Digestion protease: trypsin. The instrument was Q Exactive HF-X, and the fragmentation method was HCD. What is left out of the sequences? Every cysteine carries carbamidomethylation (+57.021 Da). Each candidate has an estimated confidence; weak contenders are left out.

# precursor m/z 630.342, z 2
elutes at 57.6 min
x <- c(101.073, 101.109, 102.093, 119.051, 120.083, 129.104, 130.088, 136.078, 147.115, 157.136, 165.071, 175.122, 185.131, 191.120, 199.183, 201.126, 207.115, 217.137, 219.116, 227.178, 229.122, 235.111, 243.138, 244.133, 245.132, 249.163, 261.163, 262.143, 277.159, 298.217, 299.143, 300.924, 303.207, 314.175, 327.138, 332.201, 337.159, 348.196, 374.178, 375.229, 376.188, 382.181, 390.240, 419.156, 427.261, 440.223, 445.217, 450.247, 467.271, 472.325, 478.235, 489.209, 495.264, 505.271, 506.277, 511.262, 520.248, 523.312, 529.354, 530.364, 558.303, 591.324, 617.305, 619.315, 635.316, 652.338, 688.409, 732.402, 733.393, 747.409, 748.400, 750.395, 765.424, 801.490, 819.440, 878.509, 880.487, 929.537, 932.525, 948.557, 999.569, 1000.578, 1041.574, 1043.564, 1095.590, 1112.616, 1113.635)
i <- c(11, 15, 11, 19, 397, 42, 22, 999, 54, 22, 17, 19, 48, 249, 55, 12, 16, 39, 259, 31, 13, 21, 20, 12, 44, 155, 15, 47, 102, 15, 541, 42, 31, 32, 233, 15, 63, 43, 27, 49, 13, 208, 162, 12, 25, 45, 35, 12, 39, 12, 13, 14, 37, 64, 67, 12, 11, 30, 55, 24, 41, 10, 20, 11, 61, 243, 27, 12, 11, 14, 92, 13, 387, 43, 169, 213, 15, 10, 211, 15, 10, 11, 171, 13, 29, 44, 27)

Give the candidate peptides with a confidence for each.
FAYLIFDSGVK
Conf.: strong

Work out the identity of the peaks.
136.078: imm Y; 120.083: imm F; 765.424: y7; 219.116: b2; 191.120: a2; 652.338: y6; 878.509: y8; 382.181: b3; 1041.574: y9; 390.240: y4; 249.163: internal-YL-CO; 277.159: internal-YL; 748.400: y7-NH3; 505.271: y5; 635.316: y6-NH3; 199.183: internal-LI-CO; 147.115: y1; 1112.616: y10; 348.196: internal-AYL; 129.104: y1-H2O; 467.271: a4; 495.264: b4; 227.178: internal-LI; 303.207: y3; 1095.590: y10-NH3; 130.088: y1-NH3; 235.111: internal-AY; 207.115: internal-AY-CO; 101.109: imm K; 261.163: internal-IF; 747.409: y7-H2O; 244.133: y5-H2O^2+
Further peaks fit a co-eluting peptide: YYLAIEMLDK [z=2] - 262.143: y2; 327.138: b2; 375.229: y3; 440.223: b3; 511.262: b4; 819.440: y7; 932.525: y8